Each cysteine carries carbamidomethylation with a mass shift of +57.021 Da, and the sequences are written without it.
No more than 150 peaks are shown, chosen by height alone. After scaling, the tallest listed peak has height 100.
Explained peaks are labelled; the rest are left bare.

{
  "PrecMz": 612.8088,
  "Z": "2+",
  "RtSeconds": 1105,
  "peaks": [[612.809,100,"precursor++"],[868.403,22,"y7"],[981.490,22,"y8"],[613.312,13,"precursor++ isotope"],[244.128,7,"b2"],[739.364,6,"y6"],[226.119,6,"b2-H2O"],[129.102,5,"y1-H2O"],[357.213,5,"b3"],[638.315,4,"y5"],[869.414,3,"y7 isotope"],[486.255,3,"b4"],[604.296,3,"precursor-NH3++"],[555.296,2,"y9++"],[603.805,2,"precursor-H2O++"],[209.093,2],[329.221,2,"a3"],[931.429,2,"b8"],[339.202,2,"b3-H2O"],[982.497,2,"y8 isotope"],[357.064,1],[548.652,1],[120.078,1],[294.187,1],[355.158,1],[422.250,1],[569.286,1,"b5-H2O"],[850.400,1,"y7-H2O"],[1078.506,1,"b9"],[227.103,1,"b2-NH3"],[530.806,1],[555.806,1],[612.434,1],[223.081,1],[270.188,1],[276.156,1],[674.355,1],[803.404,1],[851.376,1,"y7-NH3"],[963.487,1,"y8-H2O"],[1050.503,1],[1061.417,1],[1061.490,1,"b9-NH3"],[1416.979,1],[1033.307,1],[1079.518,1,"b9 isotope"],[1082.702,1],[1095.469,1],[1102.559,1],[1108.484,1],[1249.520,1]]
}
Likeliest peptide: DKIETSEQFK
Assignment confidence: secure, 99%
Mods: none; Molecular formula: C53H85N13O20; Backbone bonds with an ion: 7 of 9; Protein match: Pyrophosphate--fructose 6-phosphate 1-phosphotransferase subunit beta (PFP-BETA, A0A2R6QCT0); Precursor neutral mass: 1223.603 Da

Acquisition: Sample source (organism): Actinidia chinensis. Sample details: material: extracellular vesicles from pollen; treatment: germinated pollen; medium: germination medium (10% sucrose, boric acid, calcium nitrate). The digesting enzyme was trypsin. Analysis was carried out on TripleTOF 6600.